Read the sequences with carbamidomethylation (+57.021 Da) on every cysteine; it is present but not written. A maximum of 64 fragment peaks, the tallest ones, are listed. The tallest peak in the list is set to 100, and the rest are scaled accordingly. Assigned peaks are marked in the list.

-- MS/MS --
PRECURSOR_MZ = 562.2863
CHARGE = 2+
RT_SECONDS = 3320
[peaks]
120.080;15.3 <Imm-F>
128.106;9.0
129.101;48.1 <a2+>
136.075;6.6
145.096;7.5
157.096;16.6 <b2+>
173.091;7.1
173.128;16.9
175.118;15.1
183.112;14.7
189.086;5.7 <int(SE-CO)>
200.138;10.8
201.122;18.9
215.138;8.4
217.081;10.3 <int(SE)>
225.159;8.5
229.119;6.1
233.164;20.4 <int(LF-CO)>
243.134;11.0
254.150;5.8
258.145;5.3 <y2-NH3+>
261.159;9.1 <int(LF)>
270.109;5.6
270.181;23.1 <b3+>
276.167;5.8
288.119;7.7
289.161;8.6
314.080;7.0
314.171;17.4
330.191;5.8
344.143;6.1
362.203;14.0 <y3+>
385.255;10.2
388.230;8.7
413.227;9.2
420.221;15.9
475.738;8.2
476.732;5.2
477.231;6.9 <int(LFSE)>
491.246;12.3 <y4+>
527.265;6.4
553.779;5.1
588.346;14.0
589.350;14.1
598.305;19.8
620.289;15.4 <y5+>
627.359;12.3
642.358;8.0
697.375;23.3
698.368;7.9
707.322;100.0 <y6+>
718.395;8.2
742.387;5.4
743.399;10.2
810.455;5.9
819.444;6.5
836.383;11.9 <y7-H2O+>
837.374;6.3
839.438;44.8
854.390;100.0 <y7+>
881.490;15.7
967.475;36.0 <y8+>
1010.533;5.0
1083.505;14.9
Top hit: GVLFSEESQK
ID confidence: very strong
Modified residues: none; Elemental formula: C49H78N12O18; Matched intensity: 47%
Apparently also in the isolation window: IEAIVASGAHR (2+, m/z 562.32): y1+ 175.118, b2+ 243.134, b3+ 314.171, y5+ 527.265, y6+ 598.305, y7+ 697.375, y8+ 810.455, y9+ 881.490, y10+ 1010.533

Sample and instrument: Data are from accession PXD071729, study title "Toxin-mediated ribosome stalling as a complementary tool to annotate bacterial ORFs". The sample material stems from Mycobacterium tuberculosis H37Rv. Peptides were generated by digestion with trypsin. Spectrometer: Orbitrap Eclipse.